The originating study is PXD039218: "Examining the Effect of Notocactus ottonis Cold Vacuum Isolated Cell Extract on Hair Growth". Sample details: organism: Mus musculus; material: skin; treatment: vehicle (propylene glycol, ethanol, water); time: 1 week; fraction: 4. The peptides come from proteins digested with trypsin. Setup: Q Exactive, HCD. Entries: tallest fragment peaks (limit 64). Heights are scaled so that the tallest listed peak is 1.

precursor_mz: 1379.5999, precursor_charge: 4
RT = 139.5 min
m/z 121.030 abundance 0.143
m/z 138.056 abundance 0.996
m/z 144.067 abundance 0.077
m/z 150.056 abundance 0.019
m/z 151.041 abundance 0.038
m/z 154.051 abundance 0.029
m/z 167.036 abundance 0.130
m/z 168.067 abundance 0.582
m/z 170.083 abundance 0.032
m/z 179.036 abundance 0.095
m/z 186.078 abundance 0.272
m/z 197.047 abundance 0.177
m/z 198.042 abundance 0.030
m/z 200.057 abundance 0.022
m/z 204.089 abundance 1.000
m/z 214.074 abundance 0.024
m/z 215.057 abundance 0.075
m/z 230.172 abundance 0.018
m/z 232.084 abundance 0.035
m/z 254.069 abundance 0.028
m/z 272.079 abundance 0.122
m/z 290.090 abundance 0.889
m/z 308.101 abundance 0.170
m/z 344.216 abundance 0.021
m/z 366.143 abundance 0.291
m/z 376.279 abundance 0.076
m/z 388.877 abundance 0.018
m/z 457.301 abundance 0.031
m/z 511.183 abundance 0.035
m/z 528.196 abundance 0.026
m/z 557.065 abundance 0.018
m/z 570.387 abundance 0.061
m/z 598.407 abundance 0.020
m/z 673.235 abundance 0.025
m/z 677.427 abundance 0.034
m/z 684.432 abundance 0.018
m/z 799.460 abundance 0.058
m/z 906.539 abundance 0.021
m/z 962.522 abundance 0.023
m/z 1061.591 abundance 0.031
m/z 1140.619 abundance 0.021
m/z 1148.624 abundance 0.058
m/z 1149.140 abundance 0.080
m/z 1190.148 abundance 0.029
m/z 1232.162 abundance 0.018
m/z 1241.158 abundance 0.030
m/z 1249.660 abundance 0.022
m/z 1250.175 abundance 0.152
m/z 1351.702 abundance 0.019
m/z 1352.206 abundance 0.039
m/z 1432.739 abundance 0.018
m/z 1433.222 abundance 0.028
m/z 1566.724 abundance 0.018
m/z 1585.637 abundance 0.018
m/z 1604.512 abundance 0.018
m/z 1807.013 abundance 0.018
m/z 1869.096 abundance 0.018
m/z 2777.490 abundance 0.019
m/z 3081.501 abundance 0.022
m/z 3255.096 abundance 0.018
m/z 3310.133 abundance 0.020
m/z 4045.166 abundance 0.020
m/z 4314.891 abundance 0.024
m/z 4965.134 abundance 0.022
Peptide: (+229.16)-NLINDYVSNQTQGMIK(+229.16) plus an N-glycan near 3217 Da; its composition is open, taking the precursor as the M+2 isotope peak - 90%
Observed mass: 5514.370 Da
Fragment annotation:
ion	m/z
y1	376.28
y4	677.43
y6	906.54
b1	344.22
b2	457.30
b3	570.39
b4	684.43
b5	799.46
b6	962.52
b7	1061.59
b8	1148.62
HexNAc fragment oxonium	138.06
HexNAc fragment oxonium	144.07
HexNAc-2H2O oxonium	168.07
HexNAc-H2O oxonium	186.08
HexNAc oxonium	204.09
NeuGc-H2O oxonium	290.09
NeuGc oxonium	308.10
HexHexNAc oxonium	366.14
Hex2HexNAc oxonium	528.20
Y1^2	1250.18
Y3^2	1432.74
whole tag	230.17